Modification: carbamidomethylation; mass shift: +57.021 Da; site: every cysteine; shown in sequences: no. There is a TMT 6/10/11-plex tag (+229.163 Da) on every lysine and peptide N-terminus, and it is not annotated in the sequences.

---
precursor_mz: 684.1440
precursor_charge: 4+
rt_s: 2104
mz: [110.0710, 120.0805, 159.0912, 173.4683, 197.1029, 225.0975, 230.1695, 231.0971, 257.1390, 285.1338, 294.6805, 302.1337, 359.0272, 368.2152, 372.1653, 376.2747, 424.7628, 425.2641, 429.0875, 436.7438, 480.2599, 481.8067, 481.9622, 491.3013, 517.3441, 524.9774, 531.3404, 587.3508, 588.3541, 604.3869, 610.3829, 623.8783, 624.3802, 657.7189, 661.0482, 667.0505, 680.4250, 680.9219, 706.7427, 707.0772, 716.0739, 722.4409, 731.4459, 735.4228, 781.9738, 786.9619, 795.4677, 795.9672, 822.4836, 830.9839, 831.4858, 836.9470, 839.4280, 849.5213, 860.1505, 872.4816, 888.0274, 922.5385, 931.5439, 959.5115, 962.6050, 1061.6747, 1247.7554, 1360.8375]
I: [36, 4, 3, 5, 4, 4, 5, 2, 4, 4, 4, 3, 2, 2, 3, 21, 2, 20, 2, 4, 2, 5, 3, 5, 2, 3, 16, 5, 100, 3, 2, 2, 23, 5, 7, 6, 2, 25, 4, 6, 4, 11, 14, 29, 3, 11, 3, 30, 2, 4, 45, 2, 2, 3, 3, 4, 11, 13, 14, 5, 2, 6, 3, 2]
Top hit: KFDIVWITEALSHFPDK (99%)
Modifications: only the fixed ones
Formula: C122[13C]12H204N25[15N]3O32
Theoretical neutral mass: 2732.5510 Da
Bond coverage: 14 of 16
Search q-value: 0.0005
Source protein: Methyltransferase type 11 domain-containing protein (CTHT_0062290, G0SE37)
Protein positions: 226-242
Protein's organism: Chaetomium thermophilum
Measured neutral mass: 2732.547 Da
Explained peaks: 110.07 imm. H, 120.08 imm. F, 159.09 imm. W, 197.10 int SH-CO, 225.10 int SH, 230.17 tag ion, 231.10 int TE, 257.14 int HF-CO, 285.13 int HF, 294.68 y(3)^2+, 302.13 int TEA, 368.22 y(4)^2+, 372.17 int SHF, 376.27 y(1), 425.26 b(3)^2+, 436.74 y(5)^2+, 480.26 y(6)^2+, 481.81 b(4)^2+, 491.30 y(2), 531.34 b(5)^2+, 588.35 y(3), 624.38 b(6)^2+, 667.05 b(13)^3+, 680.92 b(7)^2+, 716.07 b(14)^3+, 722.44 b(8)-H2O^2+, 731.45 b(8)^2+, 735.42 y(4), 786.96 b(9)-H2O^2+, 795.97 b(9)^2+, 822.48 b(10)-H2O^2+, 831.49 b(10)^2+, 836.95 y(12)^2+, 849.52 b(3), 872.48 y(5), 888.03 b(11)^2+, 922.54 b(12)-H2O^2+, 931.54 b(12)^2+, 959.51 y(6), 962.61 b(4), 1061.67 b(5), 1247.76 b(6), 1360.84 b(7)

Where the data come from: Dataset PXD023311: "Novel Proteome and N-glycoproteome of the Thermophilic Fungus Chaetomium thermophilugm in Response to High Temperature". The sample comes from Thermochaetoides thermophila. Sample conditions: strain: CGMCC 3.17990; material: mycelium; medium: CCM medium; time: 3 days growth; temperature: 30, 50 and 55 °C mixed in one TMT set; fraction: 5. Protein cleavage by trypsin. These are HCD spectra acquired on Q Exactive Plus.